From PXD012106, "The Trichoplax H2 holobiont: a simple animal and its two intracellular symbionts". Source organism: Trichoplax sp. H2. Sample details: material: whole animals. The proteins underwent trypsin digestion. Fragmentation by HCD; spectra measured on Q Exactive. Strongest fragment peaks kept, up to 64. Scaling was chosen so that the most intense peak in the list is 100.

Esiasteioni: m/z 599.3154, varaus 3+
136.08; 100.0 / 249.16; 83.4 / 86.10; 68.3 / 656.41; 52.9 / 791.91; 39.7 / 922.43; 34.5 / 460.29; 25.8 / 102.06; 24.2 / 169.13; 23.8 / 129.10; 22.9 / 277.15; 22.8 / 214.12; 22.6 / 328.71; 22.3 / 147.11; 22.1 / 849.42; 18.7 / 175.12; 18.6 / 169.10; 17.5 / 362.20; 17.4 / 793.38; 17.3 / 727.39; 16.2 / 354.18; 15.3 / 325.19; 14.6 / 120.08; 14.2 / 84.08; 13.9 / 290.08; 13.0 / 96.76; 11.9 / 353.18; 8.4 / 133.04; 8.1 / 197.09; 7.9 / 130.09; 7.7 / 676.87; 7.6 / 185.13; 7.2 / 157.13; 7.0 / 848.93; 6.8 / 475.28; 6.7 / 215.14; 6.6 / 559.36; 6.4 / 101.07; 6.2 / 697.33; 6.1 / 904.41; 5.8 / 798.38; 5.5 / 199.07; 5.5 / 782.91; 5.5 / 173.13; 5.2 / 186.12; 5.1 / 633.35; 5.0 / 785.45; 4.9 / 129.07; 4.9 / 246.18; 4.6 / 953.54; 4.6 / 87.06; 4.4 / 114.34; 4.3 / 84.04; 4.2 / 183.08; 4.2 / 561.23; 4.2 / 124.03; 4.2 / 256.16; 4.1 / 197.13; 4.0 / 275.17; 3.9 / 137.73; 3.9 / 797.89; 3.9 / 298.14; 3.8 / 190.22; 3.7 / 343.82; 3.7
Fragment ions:
ion	m/z
y1 +R	175.12
y4 +TLA	460.29
y5 +V	559.36
y6 +P	656.41
y6 2+	328.71
y7 +E	785.45
y9 +PA	953.54
y12 2+ +NRE	676.87
y13 2+ +T	727.39
y14 2+ +E	791.91
y15 2+ +N	848.93
b2 +VN	214.12
y14-H2O 2+	782.91
b2-NH3	197.09
b6-NH3	697.33
b8-H2O	922.43
a2	186.12
int EPA	298.14
imm. E-H2O	84.04
imm. L/I	86.10
imm. N	87.06
imm. E	102.06
Candidate peptides: {"VNETNREPAEPVTLAR": "99%"}
Modified residues: none
Chemical formula: C75H126N24O27
Monoisotopic mass: 1794.9224 Da
Mass error: +1.1 ppm
Share of listed intensity explained: 41%
Backbone bonds with an ion: 10 of 15
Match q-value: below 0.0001
Residues whose order the peaks leave open: N5-E7, P8-A9, T13-A15
Likely co-fragmented peptide: YLEC[Carbamidomethyl]SALSQK (2+), giving y1 147.11, y2 275.17, b2 277.15, y3 362.20, y4 475.28, y6 633.35, y7 793.38